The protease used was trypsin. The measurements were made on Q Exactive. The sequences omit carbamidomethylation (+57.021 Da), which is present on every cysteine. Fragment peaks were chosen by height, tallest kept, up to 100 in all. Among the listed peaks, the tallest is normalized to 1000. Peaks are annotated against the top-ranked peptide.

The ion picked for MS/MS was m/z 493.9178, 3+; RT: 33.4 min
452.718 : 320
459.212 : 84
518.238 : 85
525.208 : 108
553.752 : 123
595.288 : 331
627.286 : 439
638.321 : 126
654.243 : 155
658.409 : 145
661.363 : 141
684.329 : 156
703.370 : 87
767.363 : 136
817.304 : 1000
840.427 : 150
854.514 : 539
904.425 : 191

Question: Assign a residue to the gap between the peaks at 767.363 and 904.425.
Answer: Observed 137.062, residue mass 137.059, matched to histidine (H).

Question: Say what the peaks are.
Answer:
- y6, 638.321
- y7, 767.363
- y8, 904.425
- y8++, 452.718
- y9++, 518.238
- y10++, 553.752
- y11++, 627.286
- y7-CH4SO, 703.370
- y8-CH4SO, 840.427
- y11-CH4SO++, 595.288

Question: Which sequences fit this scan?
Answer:
1) ILFAMHELGM[Oxidation]SSK | 0.99

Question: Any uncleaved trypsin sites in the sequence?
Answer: None present.

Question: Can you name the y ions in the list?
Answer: y6, y7, y8, y9, y10 and y11.

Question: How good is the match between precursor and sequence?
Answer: The deviation from the calculated m/z of 493.9160 is +3.7 ppm.